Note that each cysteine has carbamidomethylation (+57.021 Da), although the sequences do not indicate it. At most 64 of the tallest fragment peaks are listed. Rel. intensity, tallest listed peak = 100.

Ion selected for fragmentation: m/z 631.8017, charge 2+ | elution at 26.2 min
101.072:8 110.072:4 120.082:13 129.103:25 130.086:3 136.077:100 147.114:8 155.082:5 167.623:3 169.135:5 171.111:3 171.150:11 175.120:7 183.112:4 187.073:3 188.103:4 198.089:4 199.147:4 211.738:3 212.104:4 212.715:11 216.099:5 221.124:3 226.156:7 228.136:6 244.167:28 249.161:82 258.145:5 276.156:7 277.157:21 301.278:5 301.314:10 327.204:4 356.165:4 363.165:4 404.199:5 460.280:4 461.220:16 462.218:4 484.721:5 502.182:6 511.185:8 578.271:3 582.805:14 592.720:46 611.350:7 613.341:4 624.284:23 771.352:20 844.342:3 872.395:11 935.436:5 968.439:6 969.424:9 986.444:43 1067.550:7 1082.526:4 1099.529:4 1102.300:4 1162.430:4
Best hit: YLNTFYGCPK
Posterior probability: 0.99
Modified residues: only the fixed ones
Mass error: +6.9 ppm
Bonds covered: 9 of 9
Source protein: 72 kDa type IV collagenase (MMP2, P08253)
Observed mass: 1261.589 Da
Peptide ends: one end was not made by the enzyme
Residues whose order the peaks leave open: none
Peak labels: 120.08 -> immonium F; 129.10 -> y1-H2O; 130.09 -> y1-NH3; 136.08 -> immonium Y; 147.11 -> y1; 188.10 -> internal NT-CO; 198.09 -> internal NT-H2O; 216.10 -> internal NT; 226.16 -> y2-H2O; 228.14 -> internal LN; 244.17 -> y2; 249.16 -> a2; 277.16 -> b2; 404.20 -> y3; 461.22 -> y4; 484.72 -> y8-H2O^2; 624.28 -> y5; 771.35 -> y6; 872.40 -> y7; 968.44 -> y8-H2O; 969.42 -> y8-NH3; 986.44 -> y8; 1099.53 -> y9

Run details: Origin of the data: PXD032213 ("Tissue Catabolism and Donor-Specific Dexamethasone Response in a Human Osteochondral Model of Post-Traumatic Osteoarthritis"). The sample material stems from Homo sapiens. Recorded for this sample: material: explant culture medium; clinical group: normal (Collins grade 0-1); treatment: no treatment; time: pooled medium days 3-21; medium: low-glucose phenol red-free DMEM. Protease: trypsin. Instrument: Q Exactive HF-X, HCD.